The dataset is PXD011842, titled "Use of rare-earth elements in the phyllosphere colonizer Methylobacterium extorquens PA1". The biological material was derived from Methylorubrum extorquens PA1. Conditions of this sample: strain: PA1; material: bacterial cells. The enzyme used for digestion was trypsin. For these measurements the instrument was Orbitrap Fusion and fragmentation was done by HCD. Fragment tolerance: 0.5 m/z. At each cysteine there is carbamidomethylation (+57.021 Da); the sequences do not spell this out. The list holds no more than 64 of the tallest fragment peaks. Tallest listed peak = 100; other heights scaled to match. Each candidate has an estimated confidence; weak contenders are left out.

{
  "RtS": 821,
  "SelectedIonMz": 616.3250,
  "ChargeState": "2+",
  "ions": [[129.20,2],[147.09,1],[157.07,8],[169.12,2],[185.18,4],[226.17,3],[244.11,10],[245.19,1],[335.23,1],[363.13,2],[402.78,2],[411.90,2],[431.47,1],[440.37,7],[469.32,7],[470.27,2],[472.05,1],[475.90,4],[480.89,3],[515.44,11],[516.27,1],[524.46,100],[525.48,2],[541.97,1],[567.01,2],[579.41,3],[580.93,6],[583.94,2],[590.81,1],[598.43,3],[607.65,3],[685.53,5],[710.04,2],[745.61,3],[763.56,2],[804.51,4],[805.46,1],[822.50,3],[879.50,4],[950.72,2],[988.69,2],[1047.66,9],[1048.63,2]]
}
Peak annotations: 244.11 -> y2 +PK; 469.32 -> y4 +PQ; 598.43 -> y5 +E; 685.53 -> y6 +S; 822.50 -> y7 +H; 879.50 -> y8 +G; 440.37 -> y8^2; 475.90 -> y9^2 +A; 1047.66 -> y10 +P; 524.46 -> y10^2; 580.93 -> y11^2 +L; 185.18 -> b2 +AL; 988.69 -> b10; 129.20 -> y1-H2O; 226.17 -> y2-H2O; 804.51 -> y7-H2O; 402.78 -> y7-H2O^2; 515.44 -> y10-H2O^2; 157.07 -> a2; 470.27 -> y4 iso1; 1048.63 -> y10 iso1
Top hit: ALPAGHSEPQPK
Confidence in the match: 0.99
PTMs: none; Formula: C54H86N16O17; Theoretical neutral mass: 1230.6357 Da; Matched intensity: 83%; Bond coverage: 9 of 11; Order not shown by the fragments: P9-Q10, P11-K12